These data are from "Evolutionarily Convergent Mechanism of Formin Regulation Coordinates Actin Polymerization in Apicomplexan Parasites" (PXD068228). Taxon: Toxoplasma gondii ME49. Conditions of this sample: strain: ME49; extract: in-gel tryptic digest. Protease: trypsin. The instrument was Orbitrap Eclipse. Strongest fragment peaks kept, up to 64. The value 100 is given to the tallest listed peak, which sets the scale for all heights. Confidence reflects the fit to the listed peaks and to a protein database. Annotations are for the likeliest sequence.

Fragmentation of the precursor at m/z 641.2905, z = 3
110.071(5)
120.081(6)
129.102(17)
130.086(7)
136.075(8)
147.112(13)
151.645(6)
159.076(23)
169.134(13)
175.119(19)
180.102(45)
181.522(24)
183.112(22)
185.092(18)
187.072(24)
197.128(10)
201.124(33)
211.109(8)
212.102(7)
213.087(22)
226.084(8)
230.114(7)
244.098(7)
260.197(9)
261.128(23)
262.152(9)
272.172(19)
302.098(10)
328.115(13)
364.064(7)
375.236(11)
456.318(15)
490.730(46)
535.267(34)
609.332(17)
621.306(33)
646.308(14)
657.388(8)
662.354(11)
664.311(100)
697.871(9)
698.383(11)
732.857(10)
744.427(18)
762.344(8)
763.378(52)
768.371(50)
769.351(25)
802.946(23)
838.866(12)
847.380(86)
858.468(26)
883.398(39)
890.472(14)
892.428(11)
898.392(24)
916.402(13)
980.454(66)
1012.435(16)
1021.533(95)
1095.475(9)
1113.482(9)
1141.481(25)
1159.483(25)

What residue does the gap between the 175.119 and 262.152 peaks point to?
They sit 87.033 apart, and that matches serine (S) (residue mass 87.032).

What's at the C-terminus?
Arginine (R)

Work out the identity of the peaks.
175.119 y1, 201.124 a2, 211.109 b2-H2O, 262.152 y2, 375.236 y3, 535.267 y4, 664.311 y5, 763.378 y6, 769.351 b7-H2O, 838.866 y14-NH3++, 847.380 y14++, 892.428 y7, 898.392 b8-H2O, 916.402 b8, 1012.435 b9-H2O, 1141.481 b10-H2O, 1159.483 b10

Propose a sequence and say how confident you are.
  EVGTRDEENEVEC(cam)LSR 99%

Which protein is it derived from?
PHD-finger domain-containing protein (TGME49_241850, S8F497), residues 1233 to 1248.

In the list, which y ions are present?
y1, y2, y3, y4, y5, y6, y7 and y14.